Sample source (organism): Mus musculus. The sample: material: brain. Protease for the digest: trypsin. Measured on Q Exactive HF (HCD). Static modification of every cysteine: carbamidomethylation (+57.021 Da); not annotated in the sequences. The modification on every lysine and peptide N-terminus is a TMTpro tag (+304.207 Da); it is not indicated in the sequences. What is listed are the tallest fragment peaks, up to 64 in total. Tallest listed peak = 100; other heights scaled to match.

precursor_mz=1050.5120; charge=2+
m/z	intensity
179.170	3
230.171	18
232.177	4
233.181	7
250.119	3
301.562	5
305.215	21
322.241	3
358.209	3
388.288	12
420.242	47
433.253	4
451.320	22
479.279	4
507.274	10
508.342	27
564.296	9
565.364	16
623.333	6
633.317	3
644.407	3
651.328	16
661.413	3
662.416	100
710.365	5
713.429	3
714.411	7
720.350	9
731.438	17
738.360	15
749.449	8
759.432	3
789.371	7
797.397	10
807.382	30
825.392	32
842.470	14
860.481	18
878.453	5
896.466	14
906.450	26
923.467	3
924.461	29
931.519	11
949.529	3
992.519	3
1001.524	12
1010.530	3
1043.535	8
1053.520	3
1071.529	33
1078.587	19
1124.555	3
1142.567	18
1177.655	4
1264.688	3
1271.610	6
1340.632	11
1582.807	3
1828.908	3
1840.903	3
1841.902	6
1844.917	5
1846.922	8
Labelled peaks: 662.416 -> y4; 420.242 -> b1; 1071.529 -> b8; 825.392 -> b6; 807.382 -> b6-H2O; 924.461 -> b7; 508.342 -> y2; 906.450 -> b7-H2O; 451.320 -> y1; 305.215 -> intact tag; 1078.587 -> y8-H3PO4; 1142.567 -> b9; 860.481 -> y6-H3PO4; 731.438 -> y5-H3PO4; 565.364 -> y3; 651.328 -> b4; 738.360 -> b5; 896.466 -> a7; 1001.524 -> precursor-H3PO4(2+); 931.519 -> y7-H3PO4; 1340.632 -> b11-H3PO4; 507.274 -> b2; 797.397 -> a6; 564.296 -> b3; 720.350 -> b5-H2O; 1043.535 -> a8; 1271.610 -> b10; 623.333 -> a4; 710.365 -> a5; 479.279 -> a2; 1177.655 -> y9-H3PO4; 1053.520 -> b8-H2O; 633.317 -> b4-H2O; 1264.688 -> y10-H3PO4; 644.407 -> y4-H2O; 1582.807 -> y14-H3PO4; 1124.555 -> b9-H2O
Candidate: DSGSSSVFAES(ph)PGGK - 99%
Calculated mass: 2099.0069 Da
Share of listed intensity explained: 81%
Cleavages seen: 14 of 14
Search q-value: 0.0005
Protein match: SRC kinase signaling inhibitor 1 (Srcin1, Q9QWI6)
Position in protein: 578-592
Measured neutral mass: 2099.009 Da
Order not shown by the fragments: none